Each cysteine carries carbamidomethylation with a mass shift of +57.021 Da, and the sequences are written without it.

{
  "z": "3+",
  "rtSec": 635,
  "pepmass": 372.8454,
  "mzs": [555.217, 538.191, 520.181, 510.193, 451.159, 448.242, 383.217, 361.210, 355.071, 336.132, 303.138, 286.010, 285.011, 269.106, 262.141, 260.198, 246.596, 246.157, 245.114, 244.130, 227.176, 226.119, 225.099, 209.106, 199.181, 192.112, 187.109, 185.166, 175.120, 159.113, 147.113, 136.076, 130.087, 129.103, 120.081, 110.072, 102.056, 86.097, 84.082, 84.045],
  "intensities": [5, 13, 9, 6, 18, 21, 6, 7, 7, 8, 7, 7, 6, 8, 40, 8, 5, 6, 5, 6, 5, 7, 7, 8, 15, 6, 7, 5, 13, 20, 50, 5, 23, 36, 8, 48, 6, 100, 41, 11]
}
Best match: ESHDSISVDK, probability 90%
Modifications: none; Chemical formula: C45H73N13O20; Precursor error: +4.4 ppm; Explained intensity: 76%; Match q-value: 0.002; Protein match: Small soluble cyt c (naxL, Q1Q7P4); Residues: 72-81; Residues the ladder does not order: E1-I6
Peak identities:
immonium E-H2O	84.045
immonium K-NH3	84.082
immonium L/I	86.097
a1	102.056
immonium H	110.072
y1-H2O	129.103
y1-NH3	130.087
y1	147.113
internal SV-CO	159.113
internal SV	187.109
internal SH	225.099
y2-H2O	244.130
y2-NH3	245.114
y2	262.141
b3-H2O	336.132
y3	361.210
y4	448.242
b4-H2O	451.159
b5-H2O	538.191

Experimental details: Species listed for the study: Candidatus Kuenenia stuttgartensis and Candidatus Brocadia sapporoensis. Bead-beating lysis, TCA precipitation, reduction/alkylation, trypsin digestion, HLB desalting, optional ZIC glycopeptide enrichment or in-gel digestion; nanoLC C18 on Q Exactive Plus, DDA top10 (MS2 17K or 140K resolution). Experimental condition: material: enrichment culture biomass. The protease here was trypsin. Spectra were acquired by HCD fragmentation.